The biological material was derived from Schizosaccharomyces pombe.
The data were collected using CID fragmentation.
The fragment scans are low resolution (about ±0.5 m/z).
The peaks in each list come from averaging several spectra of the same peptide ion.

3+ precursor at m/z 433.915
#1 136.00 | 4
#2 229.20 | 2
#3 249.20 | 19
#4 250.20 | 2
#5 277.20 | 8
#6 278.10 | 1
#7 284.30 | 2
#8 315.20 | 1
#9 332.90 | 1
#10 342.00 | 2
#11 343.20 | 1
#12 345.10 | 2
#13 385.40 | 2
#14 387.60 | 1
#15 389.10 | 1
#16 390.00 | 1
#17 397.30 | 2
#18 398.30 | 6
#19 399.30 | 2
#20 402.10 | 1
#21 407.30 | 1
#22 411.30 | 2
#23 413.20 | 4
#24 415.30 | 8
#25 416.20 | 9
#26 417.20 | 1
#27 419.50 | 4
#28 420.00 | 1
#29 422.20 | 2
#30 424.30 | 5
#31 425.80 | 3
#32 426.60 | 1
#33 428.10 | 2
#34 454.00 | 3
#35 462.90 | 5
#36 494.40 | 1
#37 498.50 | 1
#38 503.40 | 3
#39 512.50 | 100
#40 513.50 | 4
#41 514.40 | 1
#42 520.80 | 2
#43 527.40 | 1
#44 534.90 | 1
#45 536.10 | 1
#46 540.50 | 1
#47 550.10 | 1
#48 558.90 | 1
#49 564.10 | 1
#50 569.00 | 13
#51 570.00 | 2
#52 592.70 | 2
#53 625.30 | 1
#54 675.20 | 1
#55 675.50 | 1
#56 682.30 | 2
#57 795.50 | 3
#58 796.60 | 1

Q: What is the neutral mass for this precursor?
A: 1298.723 Da [(m/z − 1.00728) × 3].

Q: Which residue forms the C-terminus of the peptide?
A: It is lysine (K).

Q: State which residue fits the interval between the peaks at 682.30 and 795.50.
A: The gap is 113.20, which matches leucine or isoleucine (L/I), residue mass 113.08.

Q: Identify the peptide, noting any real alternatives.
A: YLVEIGLLDHK
Assignment confidence: firm

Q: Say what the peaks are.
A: a_2 = 249.20, b_2 = 277.20, y_7 2+ = 398.30, y_8 2+ = 462.90, y_9-H2O 2+ = 503.40, y_9 2+ or y_4 = 512.50, y_10 2+ = 569.00, y_6 = 682.30, y_7 = 795.50, y_7 isotope = 796.60

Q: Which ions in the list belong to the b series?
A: b2.

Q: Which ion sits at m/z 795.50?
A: The ion observed at m/z 795.50 is y_7. It represents the last 7 residues (IGLLDHK), charge 1+.

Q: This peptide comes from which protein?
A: G2/mitotic-specific cyclin cdc13 (cdc13, P10815), residues 359 to 369.